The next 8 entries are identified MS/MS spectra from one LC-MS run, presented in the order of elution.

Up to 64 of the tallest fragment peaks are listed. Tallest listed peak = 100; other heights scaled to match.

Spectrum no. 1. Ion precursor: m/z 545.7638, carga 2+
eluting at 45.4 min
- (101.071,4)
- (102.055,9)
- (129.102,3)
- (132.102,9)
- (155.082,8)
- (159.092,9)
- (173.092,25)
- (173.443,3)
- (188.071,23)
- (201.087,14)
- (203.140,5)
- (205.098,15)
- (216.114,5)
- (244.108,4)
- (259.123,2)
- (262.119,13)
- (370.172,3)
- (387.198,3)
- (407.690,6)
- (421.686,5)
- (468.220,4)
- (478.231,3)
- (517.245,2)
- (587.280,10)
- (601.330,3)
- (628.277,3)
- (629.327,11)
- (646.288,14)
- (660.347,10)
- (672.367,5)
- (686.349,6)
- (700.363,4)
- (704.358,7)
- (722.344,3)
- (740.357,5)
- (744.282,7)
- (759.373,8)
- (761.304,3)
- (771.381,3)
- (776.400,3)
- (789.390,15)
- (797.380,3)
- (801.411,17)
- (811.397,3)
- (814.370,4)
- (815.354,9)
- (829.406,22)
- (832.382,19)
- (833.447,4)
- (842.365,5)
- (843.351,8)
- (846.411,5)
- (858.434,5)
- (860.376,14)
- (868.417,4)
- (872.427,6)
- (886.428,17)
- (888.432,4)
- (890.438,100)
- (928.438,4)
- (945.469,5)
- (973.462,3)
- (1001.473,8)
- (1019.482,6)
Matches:
#1 AETERLEGW - 99%
Modifications: none; Precursor error: +3.6 ppm; Intensity explained: 57%; Bonds covered: 8 of 8; Organism: Homo sapiens
Peak annotations:
* 102.055 = imm E
* 159.092 = imm W
* 173.092 = a2
* 201.087 = b2
* 205.098 = y1
* 244.108 = y2-H2O
* 262.119 = y2
* 387.198 = TER internal
* 587.280 = b5
* 660.347 = y5
* 672.367 = a6
* 700.363 = b6
* 771.381 = y6-H2O
* 789.390 = y6
* 801.411 = a7
* 811.397 = b7-H2O
* 829.406 = b7
* 858.434 = a8
* 868.417 = b8-H2O
* 872.427 = y7-H2O
* 886.428 = b8
* 890.438 = y7
* 1001.473 = y8-H2O
* 1019.482 = y8

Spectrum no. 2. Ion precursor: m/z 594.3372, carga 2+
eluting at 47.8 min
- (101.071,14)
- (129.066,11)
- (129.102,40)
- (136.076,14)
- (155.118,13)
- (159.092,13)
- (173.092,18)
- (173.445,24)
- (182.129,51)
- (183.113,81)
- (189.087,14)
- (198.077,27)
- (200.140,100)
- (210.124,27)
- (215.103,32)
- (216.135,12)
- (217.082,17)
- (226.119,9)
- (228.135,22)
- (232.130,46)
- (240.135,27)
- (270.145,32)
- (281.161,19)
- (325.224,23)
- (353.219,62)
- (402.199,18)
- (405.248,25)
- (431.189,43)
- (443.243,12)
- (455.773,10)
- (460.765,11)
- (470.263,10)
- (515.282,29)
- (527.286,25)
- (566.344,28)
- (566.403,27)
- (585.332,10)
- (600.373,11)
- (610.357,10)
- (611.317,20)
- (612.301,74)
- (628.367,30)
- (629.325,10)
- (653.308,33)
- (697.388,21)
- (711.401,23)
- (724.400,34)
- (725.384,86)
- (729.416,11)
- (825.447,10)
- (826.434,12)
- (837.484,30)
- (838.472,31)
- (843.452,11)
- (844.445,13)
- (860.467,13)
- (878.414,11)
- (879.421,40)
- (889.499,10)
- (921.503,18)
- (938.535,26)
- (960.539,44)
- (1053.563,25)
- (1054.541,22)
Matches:
#1 QVASKDLLTNV - 90%
Modifications: none; Precursor error: +3.4 ppm; Intensity explained: 43%; Bonds covered: 4 of 10; Organism: Homo sapiens
Peak annotations:
* 101.071 = a1
* 200.140 = a2
* 210.124 = b2-H2O
* 215.103 = y2-NH3
* 216.135 = SK internal
* 228.135 = b2
* 232.130 = y2
* 281.161 = b3-H2O
* 402.199 = ASKD internal
* 470.263 = b9-NH3^2+
* 527.286 = b10-NH3^2+
* 585.332 = p-H2O^2+
* 611.317 = b6-H2O
* 612.301 = b6-NH3
* 629.325 = b6
* 724.400 = b7-H2O
* 725.384 = b7-NH3
* 837.484 = b8-H2O
* 838.472 = b8-NH3
* 889.499 = y8
* 938.535 = b9-H2O
* 960.539 = y9
* 1053.563 = b10-NH3

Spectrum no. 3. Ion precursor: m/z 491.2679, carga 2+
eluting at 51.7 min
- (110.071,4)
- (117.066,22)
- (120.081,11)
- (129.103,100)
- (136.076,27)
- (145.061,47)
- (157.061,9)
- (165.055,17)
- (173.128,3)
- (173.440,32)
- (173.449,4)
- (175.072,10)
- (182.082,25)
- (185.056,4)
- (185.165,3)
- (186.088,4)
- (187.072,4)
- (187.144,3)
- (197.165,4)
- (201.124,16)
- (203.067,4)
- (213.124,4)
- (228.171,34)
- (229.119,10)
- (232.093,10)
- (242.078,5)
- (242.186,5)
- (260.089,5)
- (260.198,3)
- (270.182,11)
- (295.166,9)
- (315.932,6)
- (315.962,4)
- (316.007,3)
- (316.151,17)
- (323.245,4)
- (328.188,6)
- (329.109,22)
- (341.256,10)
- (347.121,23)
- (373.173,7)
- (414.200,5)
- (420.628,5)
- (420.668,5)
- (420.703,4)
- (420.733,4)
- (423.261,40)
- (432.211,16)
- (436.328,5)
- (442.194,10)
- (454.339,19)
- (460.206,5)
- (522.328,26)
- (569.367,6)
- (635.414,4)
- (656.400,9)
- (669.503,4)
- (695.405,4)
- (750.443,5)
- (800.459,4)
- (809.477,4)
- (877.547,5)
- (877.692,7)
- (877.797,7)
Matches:
#1 SGSDIVKLY - 99%
Modifications: none; Precursor error: +3.4 ppm; Intensity explained: 48%; Bonds covered: 7 of 8; Organism: Homo sapiens
Peak annotations:
* 117.066 = a2
* 136.076 = imm Y
* 145.061 = b2
* 182.082 = y1
* 232.093 = b3
* 242.078 = GSD-H2O internal
* 260.089 = GSD internal
* 295.166 = y2
* 316.151 = SDI internal
* 328.188 = DIV internal
* 329.109 = b4-H2O
* 341.256 = IVK internal
* 347.121 = b4
* 373.173 = GSDI internal
* 423.261 = y3
* 432.211 = a5
* 442.194 = b5-H2O
* 454.339 = IVKL internal
* 460.206 = b5
* 522.328 = y4
* 635.414 = y5
* 750.443 = y6
* 800.459 = b8

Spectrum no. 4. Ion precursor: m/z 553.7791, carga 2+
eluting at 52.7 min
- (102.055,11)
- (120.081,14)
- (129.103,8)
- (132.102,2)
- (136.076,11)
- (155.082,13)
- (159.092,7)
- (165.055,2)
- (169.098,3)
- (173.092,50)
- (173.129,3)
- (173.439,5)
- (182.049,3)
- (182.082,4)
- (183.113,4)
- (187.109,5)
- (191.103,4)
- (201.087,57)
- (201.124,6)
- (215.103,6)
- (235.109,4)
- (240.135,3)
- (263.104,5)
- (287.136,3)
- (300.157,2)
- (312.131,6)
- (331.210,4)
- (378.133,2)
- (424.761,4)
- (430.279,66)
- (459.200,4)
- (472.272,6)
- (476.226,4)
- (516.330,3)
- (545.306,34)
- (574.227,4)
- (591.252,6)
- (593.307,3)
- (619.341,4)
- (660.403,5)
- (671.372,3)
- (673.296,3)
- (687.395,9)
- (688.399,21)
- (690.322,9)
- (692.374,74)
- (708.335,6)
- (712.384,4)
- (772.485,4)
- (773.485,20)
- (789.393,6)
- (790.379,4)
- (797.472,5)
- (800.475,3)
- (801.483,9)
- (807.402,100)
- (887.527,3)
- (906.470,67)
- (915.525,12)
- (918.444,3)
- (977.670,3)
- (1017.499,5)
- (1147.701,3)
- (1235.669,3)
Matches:
#1 AEVDFDGRVV - 99%
Modifications: none; Precursor error: +2.9 ppm; Intensity explained: 67%; Bonds covered: 5 of 9; Organism: Homo sapiens
Peak annotations:
* 102.055 = imm E
* 120.081 = imm F
* 173.092 = a2
* 187.109 = VD-CO internal
* 201.087 = b2
* 215.103 = VD internal
* 235.109 = DF-CO internal
* 263.104 = DF internal
* 300.157 = b3
* 378.133 = DFD internal
* 430.279 = y4
* 476.226 = FDGR internal
* 545.306 = y5
* 692.374 = y6
* 789.393 = y7-H2O
* 790.379 = y7-NH3
* 807.402 = y7
* 906.470 = y8
* 1017.499 = y9-H2O

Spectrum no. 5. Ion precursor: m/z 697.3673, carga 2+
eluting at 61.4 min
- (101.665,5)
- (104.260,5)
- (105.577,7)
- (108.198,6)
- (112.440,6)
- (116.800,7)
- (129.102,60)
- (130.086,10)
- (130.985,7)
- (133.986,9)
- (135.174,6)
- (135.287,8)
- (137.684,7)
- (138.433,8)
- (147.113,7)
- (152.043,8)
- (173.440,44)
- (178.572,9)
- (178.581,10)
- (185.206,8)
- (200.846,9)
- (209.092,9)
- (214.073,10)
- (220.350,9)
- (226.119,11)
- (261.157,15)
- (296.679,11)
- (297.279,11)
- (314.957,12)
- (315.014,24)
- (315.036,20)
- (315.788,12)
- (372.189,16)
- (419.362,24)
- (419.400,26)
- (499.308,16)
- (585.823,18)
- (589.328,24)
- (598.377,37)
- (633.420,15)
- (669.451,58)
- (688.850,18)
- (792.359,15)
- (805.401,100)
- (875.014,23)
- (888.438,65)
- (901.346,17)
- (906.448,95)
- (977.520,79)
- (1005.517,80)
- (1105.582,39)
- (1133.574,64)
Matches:
#1 RVFWTDTVQNK - 99%
Modifications: none; Precursor error: +3.6 ppm; Intensity explained: 55%; Bonds covered: 6 of 10; Organism: Homo sapiens
Peak annotations:
* 129.102 = y1-H2O
* 130.086 = y1-NH3
* 147.113 = y1
* 261.157 = y2
* 372.189 = y3-NH3
* 589.328 = b4
* 688.850 = p-NH3^2+
* 805.401 = b6
* 888.438 = b7-H2O
* 906.448 = b7
* 977.520 = a8
* 1005.517 = b8
* 1105.582 = a9
* 1133.574 = b9

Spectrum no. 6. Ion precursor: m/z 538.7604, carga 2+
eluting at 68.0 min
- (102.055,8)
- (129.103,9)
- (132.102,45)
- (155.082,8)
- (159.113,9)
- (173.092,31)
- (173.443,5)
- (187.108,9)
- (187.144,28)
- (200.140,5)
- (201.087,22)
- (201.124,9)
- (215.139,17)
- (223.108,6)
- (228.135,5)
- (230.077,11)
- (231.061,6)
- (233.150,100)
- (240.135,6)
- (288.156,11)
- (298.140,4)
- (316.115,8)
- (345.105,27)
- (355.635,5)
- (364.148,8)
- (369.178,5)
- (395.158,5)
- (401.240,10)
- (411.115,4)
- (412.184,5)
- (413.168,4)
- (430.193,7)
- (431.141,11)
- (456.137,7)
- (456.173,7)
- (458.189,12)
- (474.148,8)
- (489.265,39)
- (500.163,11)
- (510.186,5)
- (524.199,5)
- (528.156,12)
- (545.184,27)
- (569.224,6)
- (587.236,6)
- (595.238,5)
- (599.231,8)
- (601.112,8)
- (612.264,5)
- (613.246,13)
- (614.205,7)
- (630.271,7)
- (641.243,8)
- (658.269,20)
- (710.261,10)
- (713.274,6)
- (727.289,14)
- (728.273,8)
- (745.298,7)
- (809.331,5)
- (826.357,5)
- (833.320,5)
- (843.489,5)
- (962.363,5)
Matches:
#1 AEDDNISVTI - 99%
Modifications: none; Precursor error: +2.7 ppm; Intensity explained: 64%; Bonds covered: 8 of 9; Organism: Homo sapiens
Peak annotations:
* 102.055 = imm E
* 132.102 = y1
* 159.113 = SV-CO internal
* 173.092 = a2
* 187.108 = SV internal
* 200.140 = NI-CO internal
* 201.087 = b2
* 201.124 = IS internal
* 215.139 = y2-H2O
* 228.135 = NI internal
* 230.077 = DN internal
* 231.061 = DD internal
* 233.150 = y2
* 288.156 = SVT internal
* 316.115 = b3
* 345.105 = DDN internal
* 401.240 = y4-H2O
* 430.193 = DNIS internal
* 431.141 = b4
* 458.189 = DDNI internal
* 474.148 = EDDN internal
* 528.156 = b5-NH3
* 545.184 = b5
* 630.271 = a6
* 641.243 = b6-NH3
* 658.269 = b6
* 727.289 = b7-H2O
* 728.273 = b7-NH3
* 745.298 = b7
* 826.357 = b8-H2O

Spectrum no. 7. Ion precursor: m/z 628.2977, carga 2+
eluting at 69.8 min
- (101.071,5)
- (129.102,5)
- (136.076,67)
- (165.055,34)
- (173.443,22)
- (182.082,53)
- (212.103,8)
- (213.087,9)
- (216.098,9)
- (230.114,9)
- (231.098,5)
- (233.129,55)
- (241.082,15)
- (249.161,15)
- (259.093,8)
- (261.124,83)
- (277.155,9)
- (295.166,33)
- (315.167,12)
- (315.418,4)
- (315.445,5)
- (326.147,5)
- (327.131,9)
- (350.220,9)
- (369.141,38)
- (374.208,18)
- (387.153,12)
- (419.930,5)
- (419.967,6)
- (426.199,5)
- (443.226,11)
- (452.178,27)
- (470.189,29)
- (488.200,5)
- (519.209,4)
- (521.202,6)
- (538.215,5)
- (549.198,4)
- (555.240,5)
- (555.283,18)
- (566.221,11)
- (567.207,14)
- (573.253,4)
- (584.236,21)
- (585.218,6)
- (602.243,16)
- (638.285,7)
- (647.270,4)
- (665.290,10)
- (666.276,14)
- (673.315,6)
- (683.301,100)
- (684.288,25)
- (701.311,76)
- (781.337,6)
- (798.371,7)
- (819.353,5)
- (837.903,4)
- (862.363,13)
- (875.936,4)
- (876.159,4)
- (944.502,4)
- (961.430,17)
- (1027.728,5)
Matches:
#1 EEQTNVPYIY - 99%
Modifications: none; Precursor error: +3.2 ppm; Intensity explained: 73%; Bonds covered: 8 of 9; Organism: Homo sapiens
Peak annotations:
* 101.071 = imm Q
* 136.076 = imm Y
* 182.082 = y1
* 212.103 = QT-H2O internal
* 216.098 = TN internal
* 230.114 = QT internal
* 231.098 = a2
* 233.129 = PY-CO internal
* 241.082 = b2-H2O
* 259.093 = b2
* 261.124 = PY internal
* 277.155 = y2-H2O
* 295.166 = y2
* 315.167 = TNV internal
* 369.141 = b3-H2O
* 374.208 = PYI internal
* 387.153 = b3
* 443.226 = QTNV internal
* 470.189 = b4-H2O
* 488.200 = b4
* 555.283 = y4
* 584.236 = b5-H2O
* 585.218 = b5-NH3
* 602.243 = b5
* 673.315 = a6
* 683.301 = b6-H2O
* 684.288 = b6-NH3
* 701.311 = b6
* 781.337 = b7-NH3
* 798.371 = b7
* 961.430 = b8

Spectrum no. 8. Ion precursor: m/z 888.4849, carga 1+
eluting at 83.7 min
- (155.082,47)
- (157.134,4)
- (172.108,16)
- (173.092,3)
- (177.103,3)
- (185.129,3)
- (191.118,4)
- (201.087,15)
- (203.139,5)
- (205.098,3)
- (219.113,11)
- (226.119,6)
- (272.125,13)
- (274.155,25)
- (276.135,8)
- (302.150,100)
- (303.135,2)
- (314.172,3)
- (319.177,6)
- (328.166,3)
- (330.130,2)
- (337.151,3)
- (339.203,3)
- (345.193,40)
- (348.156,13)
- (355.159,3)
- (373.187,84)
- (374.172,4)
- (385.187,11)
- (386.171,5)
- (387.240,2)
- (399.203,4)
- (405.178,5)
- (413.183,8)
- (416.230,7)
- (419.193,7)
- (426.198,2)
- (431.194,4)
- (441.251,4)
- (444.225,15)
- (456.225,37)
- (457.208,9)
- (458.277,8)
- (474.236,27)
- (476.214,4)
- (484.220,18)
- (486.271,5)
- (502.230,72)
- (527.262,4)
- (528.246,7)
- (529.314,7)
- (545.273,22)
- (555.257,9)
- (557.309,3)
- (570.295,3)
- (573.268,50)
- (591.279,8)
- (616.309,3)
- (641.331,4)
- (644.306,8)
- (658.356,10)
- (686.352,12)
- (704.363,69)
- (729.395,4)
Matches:
#1 ALPGFAEAL - 90%
Modifications: none; Precursor error: +2.7 ppm; Intensity explained: 15%; Bonds covered: 5 of 8; Organism: Homo sapiens
Peak annotations:
* 157.134 = a2
* 185.129 = b2
* 203.139 = y2
* 314.172 = y3-H2O
* 339.203 = b4
* 458.277 = a5
* 486.271 = b5
* 529.314 = a6
* 557.309 = b6
* 658.356 = a7
* 686.352 = b7
* 704.363 = y7

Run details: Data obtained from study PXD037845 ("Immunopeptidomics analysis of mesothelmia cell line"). Taxon: Homo sapiens. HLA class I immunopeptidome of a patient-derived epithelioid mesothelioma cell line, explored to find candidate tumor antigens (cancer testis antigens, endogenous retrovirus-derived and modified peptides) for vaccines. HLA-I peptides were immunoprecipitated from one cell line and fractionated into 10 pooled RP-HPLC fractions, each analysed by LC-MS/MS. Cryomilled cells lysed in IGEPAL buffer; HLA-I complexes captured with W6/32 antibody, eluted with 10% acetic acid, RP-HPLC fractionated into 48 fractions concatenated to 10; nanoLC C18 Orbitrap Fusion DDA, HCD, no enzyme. The peptides were analyzed without enzymatic digestion. Spectrometer: Orbitrap Fusion.